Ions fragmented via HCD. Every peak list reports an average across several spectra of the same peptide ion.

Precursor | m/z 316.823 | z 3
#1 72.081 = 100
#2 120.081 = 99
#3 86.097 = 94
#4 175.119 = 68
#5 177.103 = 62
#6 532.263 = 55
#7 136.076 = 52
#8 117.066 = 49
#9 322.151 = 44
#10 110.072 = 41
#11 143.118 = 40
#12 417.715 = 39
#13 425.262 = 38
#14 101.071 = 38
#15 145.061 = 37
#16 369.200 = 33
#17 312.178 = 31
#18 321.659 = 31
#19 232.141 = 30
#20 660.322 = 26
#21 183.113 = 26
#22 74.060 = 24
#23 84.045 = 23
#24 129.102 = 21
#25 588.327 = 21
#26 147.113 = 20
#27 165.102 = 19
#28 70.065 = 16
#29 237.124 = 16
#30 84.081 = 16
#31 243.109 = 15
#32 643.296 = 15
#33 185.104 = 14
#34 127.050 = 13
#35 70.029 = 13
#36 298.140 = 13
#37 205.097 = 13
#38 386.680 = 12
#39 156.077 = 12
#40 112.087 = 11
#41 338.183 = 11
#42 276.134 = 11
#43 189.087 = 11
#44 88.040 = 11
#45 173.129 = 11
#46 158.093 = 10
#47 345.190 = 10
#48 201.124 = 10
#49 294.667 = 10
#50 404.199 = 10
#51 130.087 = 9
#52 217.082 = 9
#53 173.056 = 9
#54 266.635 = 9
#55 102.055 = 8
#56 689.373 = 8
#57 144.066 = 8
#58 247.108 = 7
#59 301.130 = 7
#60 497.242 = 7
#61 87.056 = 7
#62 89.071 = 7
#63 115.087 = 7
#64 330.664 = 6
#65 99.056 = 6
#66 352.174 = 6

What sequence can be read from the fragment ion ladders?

Precursor: m/z 316.823; charge: 3+; neutral mass: 947.447 Da.

y series from the C-terminal end, starting value H2O + H+ (19.018):
y1 175.119: +156.101 = R
y2 312.178: +137.059 = H
y3 425.262: +113.084 = L/I
y4 588.327: +163.065 = Y
y5 689.373: +101.046 = T
Beyond the last y ion, up to the whole peptide (MH+): 259.08 = a gap (could be M + Q, in either order)

These steps get as far as <gap 259.08>TYLHR, leaving the gaps open. I and L are not distinguished.

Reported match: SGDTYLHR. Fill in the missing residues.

259.08 Da is SGD, whose residues add up to 259.080.
Its calculated mass is 947.446 Da, and the precursor gives 947.447.

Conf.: 99%
Fragment assignments:
- y1 +R, 175.12
- y2 +H, 312.18
- y3 +L, 425.26
- y4 +Y, 588.33
- y4++, 294.67
- y5 +T, 689.37
- y5++, 345.19
- b2 +SG, 145.06
- y1-NH3, 158.09
- b2-H2O, 127.05
- a2, 117.07
- imm(T), 74.06
- imm(L/I), 86.10
- imm(D), 88.04
- imm(H), 110.07
- imm(R-NH3), 112.09
- imm(Y), 136.08